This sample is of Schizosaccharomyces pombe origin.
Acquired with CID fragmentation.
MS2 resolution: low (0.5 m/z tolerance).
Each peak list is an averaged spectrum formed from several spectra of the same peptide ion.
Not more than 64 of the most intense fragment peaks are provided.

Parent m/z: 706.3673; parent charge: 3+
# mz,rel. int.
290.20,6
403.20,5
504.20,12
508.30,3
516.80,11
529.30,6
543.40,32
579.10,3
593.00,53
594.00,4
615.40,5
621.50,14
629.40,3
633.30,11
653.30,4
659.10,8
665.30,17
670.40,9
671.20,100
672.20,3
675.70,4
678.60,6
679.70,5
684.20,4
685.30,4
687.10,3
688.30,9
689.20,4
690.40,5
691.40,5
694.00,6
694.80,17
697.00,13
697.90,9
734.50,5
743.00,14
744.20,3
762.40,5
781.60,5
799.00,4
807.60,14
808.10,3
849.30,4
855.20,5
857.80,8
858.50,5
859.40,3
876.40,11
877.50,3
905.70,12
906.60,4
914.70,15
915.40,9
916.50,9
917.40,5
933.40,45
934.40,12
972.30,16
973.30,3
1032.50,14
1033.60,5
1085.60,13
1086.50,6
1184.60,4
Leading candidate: YRPIVLDDIVGNEETIDR, very strong, 99%
PTMs: none | Formula: C92H149N25O32 | Bonds covered: 10 of 17 | Protein match: Replication factor C subunit 4 (rfc4, O94449) | Taxon: Schizosaccharomyces pombe
Assignments: 290.20: y2 +DR; 403.20: y3 +I; 504.20: y4 +T; 633.30: y5 +E; 762.40: y6 +E; 876.40: y7 +N; 933.40: y8 +G; 1032.50: y9 +V; 516.80: y9++; 688.30: y12++ +DDI; 629.40: b5; 1085.60: b9; 543.40: b9++; 1184.60: b10 +V; 593.00: b10++; 621.50: b11++ +G; 678.60: b12++ +N; 743.00: b13++ +E; 807.60: b14++ +E; 857.80: b15++ +T; 914.70: b16++ +I; 915.40: y8-H2O; 905.70: b16-H2O++; 877.50: y7 M+1; 934.40: y8 M+1; 1033.60: y9 M+1; 1086.50: b9 M+1